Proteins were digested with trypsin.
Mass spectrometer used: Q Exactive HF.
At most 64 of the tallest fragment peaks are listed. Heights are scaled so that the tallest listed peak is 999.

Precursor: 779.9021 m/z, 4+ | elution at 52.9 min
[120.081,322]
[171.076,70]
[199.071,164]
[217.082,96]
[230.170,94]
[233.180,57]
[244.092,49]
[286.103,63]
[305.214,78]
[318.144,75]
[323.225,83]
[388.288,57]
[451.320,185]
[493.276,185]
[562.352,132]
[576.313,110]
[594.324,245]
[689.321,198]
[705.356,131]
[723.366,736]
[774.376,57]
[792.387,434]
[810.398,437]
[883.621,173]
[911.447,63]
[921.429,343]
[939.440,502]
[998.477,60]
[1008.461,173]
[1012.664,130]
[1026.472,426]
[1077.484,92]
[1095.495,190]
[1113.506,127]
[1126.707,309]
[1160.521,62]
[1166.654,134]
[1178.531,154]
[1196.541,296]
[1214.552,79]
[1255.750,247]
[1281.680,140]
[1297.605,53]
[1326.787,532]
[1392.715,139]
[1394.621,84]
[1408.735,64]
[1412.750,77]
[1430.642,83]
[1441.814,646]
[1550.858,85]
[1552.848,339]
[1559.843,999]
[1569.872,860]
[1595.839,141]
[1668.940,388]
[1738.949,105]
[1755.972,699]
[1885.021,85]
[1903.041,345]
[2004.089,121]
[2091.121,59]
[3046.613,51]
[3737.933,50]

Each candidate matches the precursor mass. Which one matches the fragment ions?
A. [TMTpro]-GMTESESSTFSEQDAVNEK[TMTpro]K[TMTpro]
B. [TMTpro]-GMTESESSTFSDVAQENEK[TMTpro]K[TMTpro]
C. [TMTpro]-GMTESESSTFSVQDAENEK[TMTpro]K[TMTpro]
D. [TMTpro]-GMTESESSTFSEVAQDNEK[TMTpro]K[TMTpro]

C, sequence [TMTpro]-GMTESESSTFSVQDAENEK[TMTpro]K[TMTpro].

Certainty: very strong, 99%
Fragment matches:
mz,ion
451.320,y1
883.621,y2
1012.664,y3
1126.707,y4
1255.750,y5
1326.787,y6
1441.814,y7
1569.872,y8
1668.940,y9
1755.972,y10
1903.041,y11
2004.089,y12
2091.121,y13
493.276,b2
594.324,b3
723.366,b4
810.398,b5
939.440,b6
1026.472,b7
1113.506,b8
1214.552,b9
1552.848,y8-NH3
1738.949,y10-NH3
1885.021,y11-H2O
576.313,b3-H2O
705.356,b4-H2O
792.387,b5-H2O
921.429,b6-H2O
1008.461,b7-H2O
1095.495,b8-H2O
1196.541,b9-H2O
1430.642,b11-H2O
911.447,a6
998.477,a7
199.071,ES-H2O internal
217.082,ES internal
244.092,QD internal
562.352,EK[TMTpro] internal
120.081,imm F
305.214,intact tag